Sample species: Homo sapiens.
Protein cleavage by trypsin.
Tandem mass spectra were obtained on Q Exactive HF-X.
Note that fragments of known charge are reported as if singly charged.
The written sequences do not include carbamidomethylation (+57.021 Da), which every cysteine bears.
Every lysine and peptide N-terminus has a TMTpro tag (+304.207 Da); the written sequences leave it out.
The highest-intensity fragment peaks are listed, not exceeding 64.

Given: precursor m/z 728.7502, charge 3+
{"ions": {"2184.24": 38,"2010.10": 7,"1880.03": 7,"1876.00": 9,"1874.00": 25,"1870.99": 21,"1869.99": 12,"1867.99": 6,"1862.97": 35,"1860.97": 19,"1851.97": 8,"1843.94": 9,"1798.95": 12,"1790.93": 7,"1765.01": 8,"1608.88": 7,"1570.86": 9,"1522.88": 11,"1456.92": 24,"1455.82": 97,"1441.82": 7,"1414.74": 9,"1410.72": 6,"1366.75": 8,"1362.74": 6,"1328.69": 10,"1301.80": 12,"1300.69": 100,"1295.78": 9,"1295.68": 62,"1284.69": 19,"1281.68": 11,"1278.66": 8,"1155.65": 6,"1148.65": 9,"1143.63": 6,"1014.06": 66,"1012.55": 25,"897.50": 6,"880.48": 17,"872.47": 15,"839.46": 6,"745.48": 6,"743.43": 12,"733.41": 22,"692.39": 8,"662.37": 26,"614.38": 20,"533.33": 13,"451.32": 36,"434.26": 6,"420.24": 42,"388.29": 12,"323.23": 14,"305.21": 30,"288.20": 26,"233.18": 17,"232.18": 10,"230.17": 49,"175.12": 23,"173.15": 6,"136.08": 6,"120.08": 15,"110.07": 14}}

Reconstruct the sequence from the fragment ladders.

In neutral form, the 3+ precursor at m/z 728.7502 has a mass of 2183.229 Da.

y ladder (C-terminus first), start = water + proton (19.018):
y1 451.32: +432.30 = K(+304.21)
y2 614.38: +163.06 = Y
y3 743.43: +129.05 = E
y4 872.47: +129.04 = E
y? 1522.88: +650.41 = an unassigned stretch
y? 1765.01: +242.13 = possibly E + L/I
From the final y ion to the whole peptide (MH+): 419.23 = D with the terminal +304.21

b ions, from the N-terminus, starting at a proton (1.007):
b1 420.24: +419.23 = D with the terminal +304.21
b2 533.33: +113.09 = L/I
b3 662.37: +129.04 = E
b4 733.41: +71.04 = A
b5 880.48: +147.07 = F
b7 1441.82: +561.34 = possibly E + K(+304.21)
b8 1570.86: +129.04 = E
Between the last b ion and the whole peptide (MH+ - H2O): 595.37 = possibly K(+304.21) + Y

Between the cleavages of b 880.48 and y 872.47, by the precursor mass: 432.29 = K(+304.21)

The matching peptide is DIEAFKEEYK; 2183.230 Da is its calculated mass. The mass differences alone cannot distinguish L from I.

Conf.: 99%
Fragment annotation:
* 451.32 = y1
* 614.38 = y2
* 743.43 = y3
* 872.47 = y4
* 1522.88 = y7
* 1765.01 = y9
* 420.24 = b1
* 533.33 = b2
* 662.37 = b3
* 733.41 = b4
* 880.48 = b5
* 1441.82 = b7
* 1570.86 = b8
* 2184.24 = precursor
* 120.08 = F immonium
* 136.08 = Y immonium
* 305.21 = cleaved tag